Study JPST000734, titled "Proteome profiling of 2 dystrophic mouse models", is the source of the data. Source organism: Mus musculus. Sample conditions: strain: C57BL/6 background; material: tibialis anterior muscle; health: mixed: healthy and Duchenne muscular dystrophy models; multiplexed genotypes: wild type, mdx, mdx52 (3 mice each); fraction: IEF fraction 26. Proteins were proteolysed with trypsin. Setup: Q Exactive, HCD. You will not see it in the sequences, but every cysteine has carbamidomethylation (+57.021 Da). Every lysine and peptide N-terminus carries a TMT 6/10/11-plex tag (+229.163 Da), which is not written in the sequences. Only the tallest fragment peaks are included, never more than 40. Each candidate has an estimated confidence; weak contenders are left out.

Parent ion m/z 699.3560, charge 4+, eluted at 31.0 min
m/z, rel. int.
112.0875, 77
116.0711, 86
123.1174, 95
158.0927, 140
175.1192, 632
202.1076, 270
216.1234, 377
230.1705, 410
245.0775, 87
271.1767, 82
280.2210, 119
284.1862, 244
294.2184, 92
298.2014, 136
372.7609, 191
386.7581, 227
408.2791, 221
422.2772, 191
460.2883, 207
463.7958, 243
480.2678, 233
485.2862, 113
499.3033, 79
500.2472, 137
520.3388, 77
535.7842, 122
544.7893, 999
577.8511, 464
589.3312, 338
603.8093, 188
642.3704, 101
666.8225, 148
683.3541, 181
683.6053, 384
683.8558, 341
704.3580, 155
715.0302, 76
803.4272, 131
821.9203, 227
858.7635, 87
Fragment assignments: 175.1192 (y1), 460.2883 (y4), 589.3312 (y5), 704.3580 (y6), 803.4272 (y7), 480.2678 (y8^2), 544.7893 (y9^2), 666.8225 (y11^2), 294.2184 (b1^2), 386.7581 (b3^2), 422.2772 (b4^2), 158.0927 (y1-17), 271.1767 (y2-17), 535.7842 (y9-18^2), 683.3541 (precursor-64^4), 245.0775 (internal DE), 500.2472 (internal DERV), 112.0875 (imm R-17), 230.1705 (cleaved tag), 683.6053 (precursor-64^4 M+1), 683.8558 (precursor-64^4 M+2)
Proposed peptide: KANAM[+15.9949]LDEDEDERVDETALR - 99%
Modifications: oxidation on M5
Molecular formula: C109[13C]8H194N30[15N]2O44S
Calculated mass: 2793.3856 Da
Matched intensity: 61%
Cleavages seen: 11 of 19
Protein's organism: Mus musculus
Order taken from the database: A2-N3, M5-D9, E10-D11, T17-L19